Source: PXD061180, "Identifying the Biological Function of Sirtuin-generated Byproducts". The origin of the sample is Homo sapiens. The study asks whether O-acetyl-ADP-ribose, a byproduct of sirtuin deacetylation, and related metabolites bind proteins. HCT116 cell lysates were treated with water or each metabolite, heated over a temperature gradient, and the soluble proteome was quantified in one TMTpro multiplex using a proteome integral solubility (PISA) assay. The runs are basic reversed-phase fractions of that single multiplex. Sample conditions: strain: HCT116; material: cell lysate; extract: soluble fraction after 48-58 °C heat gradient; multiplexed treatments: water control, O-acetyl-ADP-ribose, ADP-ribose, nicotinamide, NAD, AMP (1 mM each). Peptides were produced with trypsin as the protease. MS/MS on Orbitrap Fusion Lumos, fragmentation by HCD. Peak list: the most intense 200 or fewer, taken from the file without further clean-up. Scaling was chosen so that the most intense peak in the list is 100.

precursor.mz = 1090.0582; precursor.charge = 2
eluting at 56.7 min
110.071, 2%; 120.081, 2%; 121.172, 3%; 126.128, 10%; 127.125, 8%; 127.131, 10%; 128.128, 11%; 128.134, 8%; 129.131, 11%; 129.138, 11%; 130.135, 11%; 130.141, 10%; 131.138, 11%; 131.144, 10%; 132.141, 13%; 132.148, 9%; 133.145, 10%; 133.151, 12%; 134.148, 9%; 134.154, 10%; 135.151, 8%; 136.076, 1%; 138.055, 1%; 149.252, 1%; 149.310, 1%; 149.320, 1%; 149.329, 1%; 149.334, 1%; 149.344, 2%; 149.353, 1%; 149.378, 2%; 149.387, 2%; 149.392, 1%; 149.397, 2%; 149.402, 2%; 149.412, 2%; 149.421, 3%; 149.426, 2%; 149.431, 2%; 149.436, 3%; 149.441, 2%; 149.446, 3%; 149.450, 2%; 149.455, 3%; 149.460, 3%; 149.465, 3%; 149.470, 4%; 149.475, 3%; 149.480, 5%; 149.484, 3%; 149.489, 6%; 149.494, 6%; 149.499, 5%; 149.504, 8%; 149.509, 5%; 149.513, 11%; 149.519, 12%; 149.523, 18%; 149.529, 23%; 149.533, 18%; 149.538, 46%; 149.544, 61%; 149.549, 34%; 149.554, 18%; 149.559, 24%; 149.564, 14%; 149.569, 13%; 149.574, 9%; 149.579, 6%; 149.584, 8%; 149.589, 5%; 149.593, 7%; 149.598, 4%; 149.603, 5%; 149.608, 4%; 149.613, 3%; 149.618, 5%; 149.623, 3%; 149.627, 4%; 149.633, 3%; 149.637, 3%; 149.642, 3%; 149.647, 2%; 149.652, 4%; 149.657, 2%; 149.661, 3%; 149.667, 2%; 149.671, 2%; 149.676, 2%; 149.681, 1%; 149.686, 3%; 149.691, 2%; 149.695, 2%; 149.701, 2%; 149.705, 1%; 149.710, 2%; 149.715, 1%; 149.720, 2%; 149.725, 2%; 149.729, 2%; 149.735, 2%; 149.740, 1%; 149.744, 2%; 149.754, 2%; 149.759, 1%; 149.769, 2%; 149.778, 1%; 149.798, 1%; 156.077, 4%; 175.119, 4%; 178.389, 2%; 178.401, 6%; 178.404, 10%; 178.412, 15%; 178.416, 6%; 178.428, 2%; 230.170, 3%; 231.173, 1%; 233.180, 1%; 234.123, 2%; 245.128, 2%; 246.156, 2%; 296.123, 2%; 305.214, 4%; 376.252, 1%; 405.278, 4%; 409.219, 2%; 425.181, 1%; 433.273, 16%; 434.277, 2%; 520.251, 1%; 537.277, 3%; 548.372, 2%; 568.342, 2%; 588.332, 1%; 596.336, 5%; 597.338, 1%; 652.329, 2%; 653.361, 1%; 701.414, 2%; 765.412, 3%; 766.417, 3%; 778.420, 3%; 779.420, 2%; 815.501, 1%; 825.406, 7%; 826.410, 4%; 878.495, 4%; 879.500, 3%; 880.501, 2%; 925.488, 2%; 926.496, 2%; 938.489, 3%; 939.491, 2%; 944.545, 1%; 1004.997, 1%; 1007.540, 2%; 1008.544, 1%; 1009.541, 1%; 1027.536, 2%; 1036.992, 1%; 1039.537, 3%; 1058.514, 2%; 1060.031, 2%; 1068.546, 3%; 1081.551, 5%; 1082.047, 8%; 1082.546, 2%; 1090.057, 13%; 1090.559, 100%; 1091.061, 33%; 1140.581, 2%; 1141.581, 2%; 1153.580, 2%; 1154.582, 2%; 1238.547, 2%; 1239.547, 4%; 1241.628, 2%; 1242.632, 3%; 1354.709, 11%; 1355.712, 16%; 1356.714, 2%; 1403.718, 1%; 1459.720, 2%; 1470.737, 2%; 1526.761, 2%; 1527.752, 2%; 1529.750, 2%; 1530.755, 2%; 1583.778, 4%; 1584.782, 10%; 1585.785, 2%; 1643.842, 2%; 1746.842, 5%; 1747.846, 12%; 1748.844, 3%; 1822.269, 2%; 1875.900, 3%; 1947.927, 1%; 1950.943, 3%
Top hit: [+304.2071]-QYGGDLTNTFGAIQYAR
Probability correct: 85%
Modifications: a TMTpro tag on the N-terminus
Elemental formula: C91[13C]7H148N24[15N]2O30
Theoretical neutral mass: 2178.1030 Da
Precursor mass error: -0.5 ppm
Share of listed intensity explained: 30%
Protein: Integrin alpha-2 (ITGA2, P17301)
Species: Homo sapiens
Termini: one end was not made by the enzyme
Residues the ladder does not order: G4-D5, G11-A12
Ion assignments: 1355.71 -> y12 isotope, 433.27 -> b1, 1090.06 -> precursor^2, 132.14 -> tag reporter, 133.15 -> tag reporter, 1354.71 -> y12, 130.14 -> tag reporter, 131.14 -> tag reporter, 128.13 -> tag reporter, 129.13 -> tag reporter, 129.14 -> tag reporter, 134.15 -> tag reporter, 126.13 -> tag reporter, 130.14 -> tag reporter, 127.13 -> tag reporter, 131.14 -> tag reporter, 133.15 -> tag reporter, 134.15 -> tag reporter, 132.15 -> tag reporter, 128.13 -> tag reporter, 1082.05 -> precursor-NH3^2 isotope, 135.15 -> tag reporter, 127.13 -> tag reporter, 825.41 -> b5, 1746.84 -> y16, 1081.55 -> precursor-NH3^2, 596.34 -> b2, 175.12 -> y1, 1583.78 -> y15, 305.21 -> cleaved tag, 826.41 -> b5 isotope, 405.28 -> a1, 1242.63 -> y11 isotope, 778.42 -> y7, 1039.54 -> b7, 537.28 -> y4, 938.49 -> b6, 434.28 -> b1 isotope, 939.49 -> b6 isotope, 1140.58 -> y10, 1141.58 -> y10 isotope, 1527.75 -> y14 isotope, 1154.58 -> b8 isotope, 1241.63 -> y11, 1356.71 -> y12 2nd isotope, 925.49 -> y8, 779.42 -> y7 isotope, 568.34 -> a2, 1526.76 -> y14, 1530.76 -> b12 isotope, 1529.75 -> b12, 1082.55 -> precursor-NH3^2 2nd isotope, 1153.58 -> b8, 120.08 -> F immonium, 246.16 -> y2, 409.22 -> y3, 926.50 -> y8 isotope, 136.08 -> Y immonium, 597.34 -> b2 isotope, 520.25 -> y4-NH3, 653.36 -> b3